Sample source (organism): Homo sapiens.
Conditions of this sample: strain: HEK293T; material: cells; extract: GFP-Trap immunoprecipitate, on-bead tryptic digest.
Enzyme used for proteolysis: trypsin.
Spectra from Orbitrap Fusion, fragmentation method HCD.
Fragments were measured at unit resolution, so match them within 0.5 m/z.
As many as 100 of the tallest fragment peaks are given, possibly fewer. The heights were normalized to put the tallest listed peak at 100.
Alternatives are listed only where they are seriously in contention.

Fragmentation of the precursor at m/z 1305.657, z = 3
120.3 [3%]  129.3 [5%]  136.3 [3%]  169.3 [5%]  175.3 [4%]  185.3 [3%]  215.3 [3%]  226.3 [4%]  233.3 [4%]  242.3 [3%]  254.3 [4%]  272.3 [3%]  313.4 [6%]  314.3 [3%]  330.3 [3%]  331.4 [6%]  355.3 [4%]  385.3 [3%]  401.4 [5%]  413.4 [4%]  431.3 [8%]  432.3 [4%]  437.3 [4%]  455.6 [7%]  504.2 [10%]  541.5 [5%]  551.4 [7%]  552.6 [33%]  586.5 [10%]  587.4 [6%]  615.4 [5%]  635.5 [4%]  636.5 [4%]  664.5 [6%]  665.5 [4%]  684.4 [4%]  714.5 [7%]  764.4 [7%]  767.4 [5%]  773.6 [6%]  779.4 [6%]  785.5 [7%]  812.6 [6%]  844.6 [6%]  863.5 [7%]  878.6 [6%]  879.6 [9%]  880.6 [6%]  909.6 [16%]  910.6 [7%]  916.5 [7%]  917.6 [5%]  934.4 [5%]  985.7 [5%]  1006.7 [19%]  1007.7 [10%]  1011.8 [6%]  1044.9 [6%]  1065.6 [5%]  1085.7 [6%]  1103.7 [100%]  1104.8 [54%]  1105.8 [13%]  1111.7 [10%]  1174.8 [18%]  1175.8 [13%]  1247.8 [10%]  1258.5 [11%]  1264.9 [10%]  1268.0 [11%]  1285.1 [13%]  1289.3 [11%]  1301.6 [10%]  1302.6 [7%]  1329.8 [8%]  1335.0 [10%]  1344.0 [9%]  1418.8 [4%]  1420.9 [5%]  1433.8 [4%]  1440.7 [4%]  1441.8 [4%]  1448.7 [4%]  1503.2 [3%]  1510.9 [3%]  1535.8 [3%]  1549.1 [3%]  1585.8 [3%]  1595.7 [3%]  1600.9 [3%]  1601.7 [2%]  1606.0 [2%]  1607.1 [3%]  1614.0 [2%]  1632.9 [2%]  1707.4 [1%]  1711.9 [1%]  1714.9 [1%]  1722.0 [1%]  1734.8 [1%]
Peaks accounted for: y11 = 1103.7, y11 isotope = 1104.8, y11++ = 552.6, y10 = 1006.7, y12 = 1174.8, y9 = 909.6, b24++ = 1285.1, y12 isotope = 1175.8, y10++ = 504.2, y10 isotope = 1007.7, y27-H2O++ = 1344.0, y19-H2O++ = 879.6, y14-NH3 = 1329.8, b4-NH3 = 431.3, y9 isotope = 910.6, y3-H2O = 313.4, y3 = 331.4, y8 = 812.6, y11-H2O = 1085.7, y22++ = 1044.9, b10-NH3 = 1065.6, y1-H2O = 129.3, y5 = 541.5, b6-NH3 = 615.4, y15 = 1433.8, b13-NH3 = 1440.7, b13-NH3 isotope = 1441.8, b3-NH3 = 330.3, imm. F = 120.3, b31++ = 1600.9, y17 = 1606.0
Leading candidate: QAFTPSSTMMEVFLQEKSPAVATSTAAPPPPSSPLPSK 90%
Mods: none
Formula: C174H276N42O56S2
Calculated monoisotopic mass: 3913.9482 Da
Share of listed intensity explained: 53%
Source protein: Ubiquitin-associated protein 2-like (UBAP2L, Q14157)
Protein positions: 422-459
Protein's organism: Homo sapiens